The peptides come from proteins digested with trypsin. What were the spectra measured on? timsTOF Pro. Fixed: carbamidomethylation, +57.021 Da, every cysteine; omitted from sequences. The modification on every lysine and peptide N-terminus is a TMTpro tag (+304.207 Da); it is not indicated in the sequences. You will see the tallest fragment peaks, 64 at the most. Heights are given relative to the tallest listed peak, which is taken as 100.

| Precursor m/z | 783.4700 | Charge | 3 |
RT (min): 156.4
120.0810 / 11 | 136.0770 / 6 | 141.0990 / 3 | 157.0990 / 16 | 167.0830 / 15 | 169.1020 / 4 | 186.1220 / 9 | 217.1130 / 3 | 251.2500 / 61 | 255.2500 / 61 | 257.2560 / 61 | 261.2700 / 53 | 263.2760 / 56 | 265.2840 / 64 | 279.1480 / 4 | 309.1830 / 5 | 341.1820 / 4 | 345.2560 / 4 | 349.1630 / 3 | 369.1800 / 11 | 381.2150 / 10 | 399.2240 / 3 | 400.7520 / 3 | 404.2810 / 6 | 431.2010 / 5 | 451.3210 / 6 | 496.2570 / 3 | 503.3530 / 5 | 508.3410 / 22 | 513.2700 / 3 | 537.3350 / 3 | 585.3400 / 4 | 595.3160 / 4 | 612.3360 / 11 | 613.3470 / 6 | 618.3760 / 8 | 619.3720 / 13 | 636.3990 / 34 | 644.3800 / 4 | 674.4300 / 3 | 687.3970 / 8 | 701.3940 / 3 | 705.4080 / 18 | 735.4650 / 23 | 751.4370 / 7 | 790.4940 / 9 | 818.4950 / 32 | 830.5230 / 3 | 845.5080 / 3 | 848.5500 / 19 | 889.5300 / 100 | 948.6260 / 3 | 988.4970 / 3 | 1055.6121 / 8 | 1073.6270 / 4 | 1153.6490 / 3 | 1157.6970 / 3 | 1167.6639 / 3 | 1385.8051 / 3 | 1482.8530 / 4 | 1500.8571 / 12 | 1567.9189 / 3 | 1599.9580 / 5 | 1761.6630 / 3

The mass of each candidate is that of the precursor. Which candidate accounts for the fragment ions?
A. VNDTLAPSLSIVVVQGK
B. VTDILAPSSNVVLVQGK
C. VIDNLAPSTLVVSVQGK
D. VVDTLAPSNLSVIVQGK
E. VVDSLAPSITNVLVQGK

The answer is E, VVDSLAPSITNVLVQGK. Matches among the b and y ions: 5 for A, 7 for B, 5 for C, 9 for D and 13 for E.

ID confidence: very strong
Fragment matches:
mz,ion
451.3210,y1
508.3410,y2
636.3990,y3
735.4650,y4
848.5500,y5
404.2810,b1
503.3530,b2
618.3760,b3
705.4080,b4
818.4950,b5
889.5300,b6
1073.6270,b8
1500.8571,b12
619.3720,y3-17
687.3970,b4-18
1055.6121,b8-18
1482.8530,b12-18
790.4940,a5
399.2240,int(PSIT)
513.2700,int(PSITN)
612.3360,int(PSITNV)